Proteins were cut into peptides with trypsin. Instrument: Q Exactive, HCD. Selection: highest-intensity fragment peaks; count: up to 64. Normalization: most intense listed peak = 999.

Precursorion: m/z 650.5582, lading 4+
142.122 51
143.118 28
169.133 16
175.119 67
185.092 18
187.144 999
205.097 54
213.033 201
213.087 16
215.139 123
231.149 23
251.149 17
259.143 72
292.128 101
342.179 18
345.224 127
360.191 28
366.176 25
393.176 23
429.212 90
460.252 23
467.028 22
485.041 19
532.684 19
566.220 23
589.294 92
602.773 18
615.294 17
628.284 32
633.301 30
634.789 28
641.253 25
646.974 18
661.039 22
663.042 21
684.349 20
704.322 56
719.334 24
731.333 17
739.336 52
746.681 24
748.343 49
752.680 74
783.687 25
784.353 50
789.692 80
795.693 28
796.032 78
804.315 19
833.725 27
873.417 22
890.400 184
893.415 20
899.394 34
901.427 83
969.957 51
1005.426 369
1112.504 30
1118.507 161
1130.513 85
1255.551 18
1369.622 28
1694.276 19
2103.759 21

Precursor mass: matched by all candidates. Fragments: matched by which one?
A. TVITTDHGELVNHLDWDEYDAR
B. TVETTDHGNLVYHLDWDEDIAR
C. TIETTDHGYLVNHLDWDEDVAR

The peptide is TIETTDHGYLVNHLDWDEDVAR (C).

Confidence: 99%
Peak labels: y1 = 175.119, a2 = 187.144, b2 = 215.139, int. HL = 251.149, y3 = 345.224, int. HLD = 366.176, y4 = 460.252, y5 = 589.294, y10++ = 628.284, y16+++ = 646.974, y6 = 704.322, y19+++ = 752.680, y20+++ = 795.693, y20+++ 13C = 796.032, y7 = 890.400, y15++ = 901.427, y16++ = 969.957, y8 = 1005.426, y9 = 1118.507, y11 = 1369.622